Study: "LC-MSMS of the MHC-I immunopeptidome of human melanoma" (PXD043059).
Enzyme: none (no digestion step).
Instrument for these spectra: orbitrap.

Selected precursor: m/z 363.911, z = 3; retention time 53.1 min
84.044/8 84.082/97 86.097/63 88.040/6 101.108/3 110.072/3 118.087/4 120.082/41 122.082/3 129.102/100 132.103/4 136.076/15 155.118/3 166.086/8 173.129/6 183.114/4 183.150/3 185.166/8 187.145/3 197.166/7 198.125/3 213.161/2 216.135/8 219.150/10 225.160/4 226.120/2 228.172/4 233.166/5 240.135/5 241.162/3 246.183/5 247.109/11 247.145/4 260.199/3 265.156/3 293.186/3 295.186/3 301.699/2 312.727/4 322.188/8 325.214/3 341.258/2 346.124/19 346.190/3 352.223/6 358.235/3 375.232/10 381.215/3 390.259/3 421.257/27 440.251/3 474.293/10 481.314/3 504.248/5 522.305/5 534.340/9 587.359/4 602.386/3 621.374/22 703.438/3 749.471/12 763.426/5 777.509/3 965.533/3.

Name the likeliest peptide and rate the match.
KLVKSIFRV
ID confidence: 98%
Competing matches: none close

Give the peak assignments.
m/z 118.087: y1+ +V
m/z 421.257: y3+ +FR
m/z 534.340: y4+ +I
m/z 621.374: y5+ +S
m/z 749.471: y6+ +K
m/z 375.232: y6++
m/z 481.314: y8++ +LV
m/z 341.258: b3+ +KLV
m/z 225.160: b2-NH3+
m/z 101.108: a1+
m/z 358.235: parent-NH3+++
m/z 84.082: Imm-K-NH3
m/z 86.097: Imm-L/I
m/z 120.082: Imm-F

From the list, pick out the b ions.
b3.

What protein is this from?
Alpha-globin transcription factor CP2 (TFCP2, Q12800), residues 114 to 122.